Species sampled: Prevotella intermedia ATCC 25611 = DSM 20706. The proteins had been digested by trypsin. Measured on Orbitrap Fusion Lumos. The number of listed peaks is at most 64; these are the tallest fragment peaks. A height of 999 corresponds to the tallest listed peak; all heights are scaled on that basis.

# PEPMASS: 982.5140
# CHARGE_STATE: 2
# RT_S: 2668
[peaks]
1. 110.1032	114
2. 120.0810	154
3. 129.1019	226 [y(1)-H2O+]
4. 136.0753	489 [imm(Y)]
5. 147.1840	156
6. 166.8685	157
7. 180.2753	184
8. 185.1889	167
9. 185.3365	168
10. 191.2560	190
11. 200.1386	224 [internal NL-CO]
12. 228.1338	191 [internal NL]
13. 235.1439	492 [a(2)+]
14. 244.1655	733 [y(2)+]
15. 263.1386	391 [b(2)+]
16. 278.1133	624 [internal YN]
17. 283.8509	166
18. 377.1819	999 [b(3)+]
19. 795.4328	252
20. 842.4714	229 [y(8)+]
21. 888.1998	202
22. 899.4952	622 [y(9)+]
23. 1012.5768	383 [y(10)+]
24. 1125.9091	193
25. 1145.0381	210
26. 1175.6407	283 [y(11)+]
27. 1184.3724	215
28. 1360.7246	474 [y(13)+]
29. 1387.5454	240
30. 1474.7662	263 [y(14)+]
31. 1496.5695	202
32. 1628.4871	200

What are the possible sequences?
VYNLNGQYLGNSLNGLPK (99%)